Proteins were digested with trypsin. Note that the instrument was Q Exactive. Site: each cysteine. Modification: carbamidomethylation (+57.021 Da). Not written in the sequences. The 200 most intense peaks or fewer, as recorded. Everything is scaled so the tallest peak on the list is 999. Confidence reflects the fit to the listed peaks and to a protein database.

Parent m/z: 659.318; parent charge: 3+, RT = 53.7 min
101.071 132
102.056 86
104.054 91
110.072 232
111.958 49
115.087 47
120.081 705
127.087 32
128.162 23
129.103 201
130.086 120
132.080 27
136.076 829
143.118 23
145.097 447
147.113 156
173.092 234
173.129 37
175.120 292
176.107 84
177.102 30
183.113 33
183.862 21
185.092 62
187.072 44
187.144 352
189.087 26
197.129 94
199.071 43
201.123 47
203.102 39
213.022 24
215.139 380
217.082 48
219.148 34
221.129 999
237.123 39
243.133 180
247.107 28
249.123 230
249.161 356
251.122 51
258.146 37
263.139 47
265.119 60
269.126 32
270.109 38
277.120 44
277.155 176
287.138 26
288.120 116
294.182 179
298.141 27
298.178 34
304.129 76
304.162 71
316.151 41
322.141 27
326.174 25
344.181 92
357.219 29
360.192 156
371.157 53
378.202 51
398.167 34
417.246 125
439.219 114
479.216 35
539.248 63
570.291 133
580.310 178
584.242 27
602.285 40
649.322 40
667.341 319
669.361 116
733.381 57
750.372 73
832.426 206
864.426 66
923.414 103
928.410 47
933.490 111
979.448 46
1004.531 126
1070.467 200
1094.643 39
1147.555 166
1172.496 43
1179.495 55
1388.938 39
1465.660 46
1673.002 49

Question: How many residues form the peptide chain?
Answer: Length: 16 residues.

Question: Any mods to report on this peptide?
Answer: Yes, the peptide bears oxidation on M11.

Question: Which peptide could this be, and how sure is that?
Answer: IYTIEIAEDNM[Oxidation]SYLER
Estimated confidence: high, 99%

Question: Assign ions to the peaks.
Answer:
Imm-E: 102.056
Imm-M: 104.054
Imm-Y: 136.076
y1: 175.120
a2: 249.161
b2: 277.155
y2-NH3: 287.138
y2: 304.162
int TIE-H2O: 326.174
int TIE: 344.181
b3-H2O: 360.192
b3: 378.202
y3: 417.246
y4: 580.310
y5-H2O: 649.322
y5: 667.341
y7-CH4SO: 864.426
y15-NH3++: 923.414
y7: 928.410
b8: 933.490
y8-CH4SO: 979.448
y9: 1172.496

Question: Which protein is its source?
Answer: ABC transporter substrate-binding protein (TPE_1665, S5ZNJ6, Treponema pedis), residues 291 to 306.

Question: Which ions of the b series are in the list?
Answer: b2, b3 and b8.

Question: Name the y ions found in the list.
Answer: y1, y2, y3, y4, y5, y7 and y9.